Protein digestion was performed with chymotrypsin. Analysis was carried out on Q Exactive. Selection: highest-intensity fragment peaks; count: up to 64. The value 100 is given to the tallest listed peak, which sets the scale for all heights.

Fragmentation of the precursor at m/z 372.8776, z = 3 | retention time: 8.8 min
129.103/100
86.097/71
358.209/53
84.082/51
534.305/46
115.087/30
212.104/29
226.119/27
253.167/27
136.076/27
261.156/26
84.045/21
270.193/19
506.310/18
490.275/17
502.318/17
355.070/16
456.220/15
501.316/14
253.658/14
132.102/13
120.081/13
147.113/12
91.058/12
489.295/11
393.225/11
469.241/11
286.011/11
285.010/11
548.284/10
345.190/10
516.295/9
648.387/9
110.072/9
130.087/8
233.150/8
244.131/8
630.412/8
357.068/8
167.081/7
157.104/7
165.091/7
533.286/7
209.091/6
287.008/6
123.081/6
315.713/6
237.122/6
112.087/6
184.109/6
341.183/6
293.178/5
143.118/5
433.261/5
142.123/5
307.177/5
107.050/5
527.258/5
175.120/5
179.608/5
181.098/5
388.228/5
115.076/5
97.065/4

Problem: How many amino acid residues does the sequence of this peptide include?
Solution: Peptide length = 9 residues.

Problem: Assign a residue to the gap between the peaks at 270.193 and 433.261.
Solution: It works out to 163.068, which fits tyrosine (Y) (residue mass 163.063).

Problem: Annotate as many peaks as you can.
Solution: y1 147.113, y2 261.156, y3 358.209, y3^2 179.608, b2 270.193, b3 433.261, b4 534.305, y1-H2O 129.103, y1-NH3 130.087, y2-NH3 244.131, y3-NH3 341.183, y4-NH3 469.241, b2-NH3 253.167, b4-H2O 516.295, b5-H2O^2 307.177, a4 506.310, imm. Q-NH3 84.045, imm. K-NH3 84.082, imm. L/I 86.097, imm. R-NH3 112.087, imm. Y 136.076

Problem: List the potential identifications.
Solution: LRYTPQPNK (99%)